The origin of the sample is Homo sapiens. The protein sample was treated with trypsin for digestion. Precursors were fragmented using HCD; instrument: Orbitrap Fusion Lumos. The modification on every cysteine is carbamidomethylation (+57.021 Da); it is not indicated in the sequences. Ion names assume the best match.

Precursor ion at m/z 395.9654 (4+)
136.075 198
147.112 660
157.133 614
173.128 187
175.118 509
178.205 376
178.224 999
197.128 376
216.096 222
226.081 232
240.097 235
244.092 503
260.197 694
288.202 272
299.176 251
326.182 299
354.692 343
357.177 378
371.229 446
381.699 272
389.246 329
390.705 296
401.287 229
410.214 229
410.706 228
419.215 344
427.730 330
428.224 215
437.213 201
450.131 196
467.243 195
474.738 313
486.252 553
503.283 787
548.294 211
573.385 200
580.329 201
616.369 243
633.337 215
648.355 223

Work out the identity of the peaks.
* 147.112 = y1
* 260.197 = y2
* 389.246 = y3
* 503.283 = y4
* 616.369 = y5
* 467.243 = b3
* 580.329 = b4
* 354.692 = b5(2+)
* 419.215 = b6(2+)
* 371.229 = y3-18
* 486.252 = y4-17
* 428.224 = y7-18(2+)
* 410.214 = b6-18(2+)
* 410.706 = b6-17(2+)
* 474.738 = b7-17(2+)
* 216.096 = internal NE-28
* 226.081 = internal NE-18
* 244.092 = internal NE
* 357.177 = internal LNE

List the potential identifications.
SK[GG]HLQEQLNELK
How sure: confident
Other candidates: none in contention